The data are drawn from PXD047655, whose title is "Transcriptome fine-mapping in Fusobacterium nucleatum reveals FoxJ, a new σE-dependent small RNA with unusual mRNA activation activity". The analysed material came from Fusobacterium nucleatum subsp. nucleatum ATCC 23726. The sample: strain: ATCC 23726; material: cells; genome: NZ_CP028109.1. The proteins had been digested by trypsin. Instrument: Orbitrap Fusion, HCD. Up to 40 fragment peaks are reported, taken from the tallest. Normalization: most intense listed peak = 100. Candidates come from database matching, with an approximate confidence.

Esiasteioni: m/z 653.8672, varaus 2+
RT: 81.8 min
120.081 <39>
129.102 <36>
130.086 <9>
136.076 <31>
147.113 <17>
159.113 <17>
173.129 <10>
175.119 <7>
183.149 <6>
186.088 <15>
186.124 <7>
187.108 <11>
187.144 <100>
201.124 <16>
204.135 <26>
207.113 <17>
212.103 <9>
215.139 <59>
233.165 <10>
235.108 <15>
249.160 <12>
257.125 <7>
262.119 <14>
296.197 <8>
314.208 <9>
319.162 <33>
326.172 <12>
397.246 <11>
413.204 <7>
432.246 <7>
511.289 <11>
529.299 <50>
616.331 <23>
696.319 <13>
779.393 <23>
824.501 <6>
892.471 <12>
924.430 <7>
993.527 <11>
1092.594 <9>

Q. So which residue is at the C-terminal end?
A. K (lysine).

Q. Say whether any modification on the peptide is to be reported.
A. Yes, namely deamidation on N10.

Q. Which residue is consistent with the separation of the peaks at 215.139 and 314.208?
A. Delta = 99.069; match: valine (V) (residue mass 99.068).

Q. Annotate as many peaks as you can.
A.
147.113	y1 +K
204.135	y2 +G
319.162	y3 +N[Deamidated]
432.246	y4 +I
529.299	y5 +P
616.331	y6 +S
779.393	y7 +Y
892.471	y8 +I
993.527	y9 +T
1092.594	y10 +V
215.139	b2 +TI
314.208	b3 +V
129.102	y1-H2O
130.086	y1-NH3
186.124	y2-H2O
187.108	y2-NH3
296.197	b3-H2O
397.246	b4-H2O
187.144	a2
173.129	internal VT-CO
201.124	internal VT
326.172	internal PIN[Deamidated]
413.204	internal SPIN[Deamidated]
136.076	Imm-Y

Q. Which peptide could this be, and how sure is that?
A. TIVTIYSPIN[Deamidated]GK (secure)

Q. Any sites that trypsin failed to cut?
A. Zero missed sites.

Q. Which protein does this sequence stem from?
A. PTS system, glucose subfamily, IIA component (ptbA, D5REF6), residues 13 to 24.

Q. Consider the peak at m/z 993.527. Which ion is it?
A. It is y9 at m/z 993.527: the last 9 residues (TIYSPINGK), charge 1+.